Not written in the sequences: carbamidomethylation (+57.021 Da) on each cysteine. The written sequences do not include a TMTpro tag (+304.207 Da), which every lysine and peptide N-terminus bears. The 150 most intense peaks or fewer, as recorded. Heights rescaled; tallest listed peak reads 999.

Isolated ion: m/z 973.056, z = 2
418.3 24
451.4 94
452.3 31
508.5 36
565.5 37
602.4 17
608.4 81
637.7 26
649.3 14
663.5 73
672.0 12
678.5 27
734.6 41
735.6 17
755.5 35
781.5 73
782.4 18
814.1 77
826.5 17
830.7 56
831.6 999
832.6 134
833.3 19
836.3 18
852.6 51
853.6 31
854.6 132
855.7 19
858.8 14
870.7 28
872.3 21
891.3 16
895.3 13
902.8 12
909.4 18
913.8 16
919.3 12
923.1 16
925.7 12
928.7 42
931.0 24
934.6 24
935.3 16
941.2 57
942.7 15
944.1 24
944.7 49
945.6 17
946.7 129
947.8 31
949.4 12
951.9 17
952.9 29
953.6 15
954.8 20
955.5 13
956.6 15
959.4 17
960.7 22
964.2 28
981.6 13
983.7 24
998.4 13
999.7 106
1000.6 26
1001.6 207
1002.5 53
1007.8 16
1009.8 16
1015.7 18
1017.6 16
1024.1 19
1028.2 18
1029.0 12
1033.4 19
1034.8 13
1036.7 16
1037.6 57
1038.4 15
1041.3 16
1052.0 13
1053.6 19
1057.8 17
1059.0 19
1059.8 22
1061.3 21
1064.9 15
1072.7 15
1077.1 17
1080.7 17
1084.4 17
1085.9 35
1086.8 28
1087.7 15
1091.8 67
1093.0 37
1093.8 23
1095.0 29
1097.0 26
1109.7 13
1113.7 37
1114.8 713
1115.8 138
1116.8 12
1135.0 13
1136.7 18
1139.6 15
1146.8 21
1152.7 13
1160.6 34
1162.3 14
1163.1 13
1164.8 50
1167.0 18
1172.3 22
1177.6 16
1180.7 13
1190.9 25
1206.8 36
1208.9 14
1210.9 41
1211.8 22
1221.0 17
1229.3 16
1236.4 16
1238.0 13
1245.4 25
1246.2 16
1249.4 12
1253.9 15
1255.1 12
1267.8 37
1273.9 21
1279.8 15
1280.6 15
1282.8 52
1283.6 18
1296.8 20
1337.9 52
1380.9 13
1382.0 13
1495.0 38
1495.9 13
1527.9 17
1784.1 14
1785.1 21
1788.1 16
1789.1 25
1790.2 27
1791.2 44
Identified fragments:
y1 +K: 451.4
y2 +G: 508.5
y4 +PE: 734.6
y5 +P: 831.6
y6 +I: 944.7
y7 +F: 1091.8
y8 +V: 1190.9
y9 +F: 1337.9
b3 +STD: 608.4
b4 +F: 755.5
b5 +V: 854.6
b6 +F: 1001.6
b7 +I: 1114.8
b8 +P: 1211.8
b11 +PEG: 1495.0
b6-H2O: 983.7
precursor-H2O^2+: 964.2
y1 isotope: 452.3
y4 isotope: 735.6
y5 isotope: 832.6
b5 isotope: 855.7
y6 isotope: 945.6
b6 isotope: 1002.5
b7 isotope: 1115.8
b11 isotope: 1495.9
Ranked matches:
  STDFVFIPPEGK - 99%
Modifications: only the fixed ones | Elemental formula: C79[13C]14H143N15[15N]4O25 | Matched intensity: 50% | Bonds covered: 8 of 11 | Order not shown by the fragments: S1-D3, P9-E10

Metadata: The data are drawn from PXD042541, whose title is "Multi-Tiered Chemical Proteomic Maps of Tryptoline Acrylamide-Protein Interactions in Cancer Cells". organism=Homo sapiens. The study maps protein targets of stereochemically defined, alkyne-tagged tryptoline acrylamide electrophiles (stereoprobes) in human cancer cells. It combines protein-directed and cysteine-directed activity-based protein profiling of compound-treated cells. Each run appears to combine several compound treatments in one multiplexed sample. Proteins were proteolysed with trypsin. Fragmentation used: CID. Fragment m/z values are accurate only to about 0.5.